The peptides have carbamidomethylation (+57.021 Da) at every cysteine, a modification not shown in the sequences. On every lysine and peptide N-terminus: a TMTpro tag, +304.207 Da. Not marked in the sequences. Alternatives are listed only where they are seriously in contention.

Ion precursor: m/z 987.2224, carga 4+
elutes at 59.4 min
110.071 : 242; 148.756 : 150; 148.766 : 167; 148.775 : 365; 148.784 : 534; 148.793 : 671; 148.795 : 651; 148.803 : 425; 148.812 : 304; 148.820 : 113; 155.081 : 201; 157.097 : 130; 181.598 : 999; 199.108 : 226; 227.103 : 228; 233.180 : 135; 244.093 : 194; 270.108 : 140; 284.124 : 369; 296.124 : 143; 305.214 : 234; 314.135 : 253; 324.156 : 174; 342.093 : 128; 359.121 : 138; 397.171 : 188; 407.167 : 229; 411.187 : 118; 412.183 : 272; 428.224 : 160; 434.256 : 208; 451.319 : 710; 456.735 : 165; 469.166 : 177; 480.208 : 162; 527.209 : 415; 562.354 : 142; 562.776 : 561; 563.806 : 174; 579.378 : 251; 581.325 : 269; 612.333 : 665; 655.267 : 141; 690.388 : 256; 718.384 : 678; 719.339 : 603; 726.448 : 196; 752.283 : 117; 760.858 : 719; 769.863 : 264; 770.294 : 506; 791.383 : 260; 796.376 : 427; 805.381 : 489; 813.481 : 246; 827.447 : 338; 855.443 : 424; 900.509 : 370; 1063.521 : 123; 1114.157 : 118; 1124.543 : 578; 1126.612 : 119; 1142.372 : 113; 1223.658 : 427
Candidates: {"EFHHGPDPTDTAPGEQDQDVASSPPESSFQK": "99%"}
Protein's organism: Mus musculus
Residues whose order the peaks leave open: P6-D7, P8-D10, P13-S23, P25-E26
Fragment assignments: 110.071 = imm. H | 155.081 = internal-GP | 199.108 = internal-PT | 227.103 = internal-PE | 244.093 = internal-QD | 270.108 = internal-GPD | 284.124 = internal-PGE | 296.124 = internal-DPT-18 | 305.214 = intact tag | 314.135 = internal-DPT | 324.156 = internal-PPE | 359.121 = internal-DQD | 407.167 = internal-HGPD | 411.187 = internal-PDPT | 412.183 = internal-PGEQ | 428.224 = b4^2 | 434.256 = b1 | 451.319 = y1 | 456.735 = b5^2 | 527.209 = internal-PGEQD | 562.354 = y2-17 | 562.776 = b7^2 | 563.806 = y7^2 | 579.378 = y2 | 581.325 = b2 | 612.333 = y8^2 | 655.267 = internal-PGEQDQ | 690.388 = a3 | 718.384 = b3 | 719.339 = b10^2 | 726.448 = y3 | 760.858 = b11-18^2 | 769.863 = b11^2 | 796.376 = b12-18^2 | 805.381 = b12^2 | 813.481 = y4 | 827.447 = a4 | 855.443 = b4 | 900.509 = y5 | 1124.543 = b7 | 1126.612 = y7 | 1223.658 = y8

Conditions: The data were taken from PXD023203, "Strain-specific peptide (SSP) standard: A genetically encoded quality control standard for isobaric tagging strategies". The sample material stems from Mus musculus. Recorded for this sample: material: liver; mixed channels: liver from 8 mouse strains (129S1/SvImJ, A/J, C57BL/6J, CAST/EiJ, NOD/ShiLtJ, NZO/HlLtJ, PWK/PhJ, WSB/EiJ). Digestion of the proteins employed trypsin. Fragment spectra were generated by HCD and measured on Orbitrap Eclipse.